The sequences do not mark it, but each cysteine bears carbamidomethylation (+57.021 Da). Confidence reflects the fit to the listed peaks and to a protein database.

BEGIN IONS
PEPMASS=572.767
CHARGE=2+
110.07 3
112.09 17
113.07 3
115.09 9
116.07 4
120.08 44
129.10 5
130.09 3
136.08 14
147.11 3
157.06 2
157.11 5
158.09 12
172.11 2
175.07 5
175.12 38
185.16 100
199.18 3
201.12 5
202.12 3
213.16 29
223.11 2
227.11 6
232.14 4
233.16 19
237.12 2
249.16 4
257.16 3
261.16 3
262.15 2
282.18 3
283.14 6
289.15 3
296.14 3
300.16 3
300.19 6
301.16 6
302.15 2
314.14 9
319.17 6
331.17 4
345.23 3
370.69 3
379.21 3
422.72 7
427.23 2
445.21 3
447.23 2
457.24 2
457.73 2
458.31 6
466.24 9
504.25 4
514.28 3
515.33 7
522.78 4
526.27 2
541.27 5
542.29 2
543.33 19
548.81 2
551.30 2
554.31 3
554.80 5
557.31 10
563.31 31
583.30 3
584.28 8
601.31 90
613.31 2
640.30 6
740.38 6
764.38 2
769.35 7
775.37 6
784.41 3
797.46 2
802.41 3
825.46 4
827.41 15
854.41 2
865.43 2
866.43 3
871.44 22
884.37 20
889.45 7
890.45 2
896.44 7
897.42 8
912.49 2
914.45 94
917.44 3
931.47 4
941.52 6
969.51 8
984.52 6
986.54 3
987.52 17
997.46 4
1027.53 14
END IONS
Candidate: FLDENTYSR
Estimated confidence: 99%
Mods: none | Molecular formula: C50H73N13O18 | Explained intensity: 21% | Bonds covered: 7 of 8 | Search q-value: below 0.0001 | Species: Neurospora crassa | Residues the ladder does not order: T6-Y7
Matched peaks: Imm-R-17 112.09, Imm-F 120.08, Imm-Y 136.08, y1-18 157.11, y1-17 158.09, y1 175.12, a2 233.16, b2 261.16, y2 262.15, y4 526.27, y5 640.30, y6 769.35, y7 884.37, y8 997.46

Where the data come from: The sample originates from Neurospora crassa. The sample: strain: FGSC 2489; genotype: wild type; medium: Vogel's salts, pre-grown on 2% sucrose; treatment: D-galacturonic acid + L-rhamnose; dose: 1 mM each; time: 2 minute. Proteolytic enzyme: trypsin. Instrument | Q Exactive.